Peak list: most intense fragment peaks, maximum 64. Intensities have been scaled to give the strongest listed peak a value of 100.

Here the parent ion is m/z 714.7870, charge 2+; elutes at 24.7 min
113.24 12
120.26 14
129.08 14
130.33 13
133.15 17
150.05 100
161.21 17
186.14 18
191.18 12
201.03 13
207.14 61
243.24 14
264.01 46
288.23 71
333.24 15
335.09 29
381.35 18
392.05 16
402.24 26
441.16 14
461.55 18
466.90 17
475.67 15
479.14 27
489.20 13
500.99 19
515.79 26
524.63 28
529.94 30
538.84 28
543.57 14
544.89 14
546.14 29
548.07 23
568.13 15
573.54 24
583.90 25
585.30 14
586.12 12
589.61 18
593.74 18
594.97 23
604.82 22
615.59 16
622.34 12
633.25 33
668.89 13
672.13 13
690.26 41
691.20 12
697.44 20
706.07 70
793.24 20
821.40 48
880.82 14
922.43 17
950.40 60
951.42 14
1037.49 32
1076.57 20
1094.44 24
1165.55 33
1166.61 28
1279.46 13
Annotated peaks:
129.08  a1
150.05  y1
207.14  y2
264.01  y3
288.23  b2
335.09  y4
392.05  y5
402.24  b3
479.14  y6
489.20  b4
546.14  b5
633.25  b6
690.26  b7
691.20  b7 iso1
706.07  p-H2O++
821.40  b8
922.43  y11-H2O or a9
950.40  b9
951.42  b9 iso1
1037.49  b10
1076.57  b11-H2O
1094.44  b11
1165.55  b12
1166.61  b12 iso1
1279.46  b14
Possible peptides: {"RMNSGSGMESGAGGM": "99%"}
Calculated monoisotopic mass: 1427.5592 Da | Neutral mass: 1427.559 Da

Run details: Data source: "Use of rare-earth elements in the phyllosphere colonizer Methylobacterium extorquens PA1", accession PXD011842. The sample was sourced from Methylorubrum extorquens PA1. Conditions of this sample: strain: PA1; material: bacterial cells. Enzymatic digestion was performed using trypsin. Spectra were acquired by HCD fragmentation; the instrument was Orbitrap Fusion. Fragment m/z values are accurate only to about 0.5.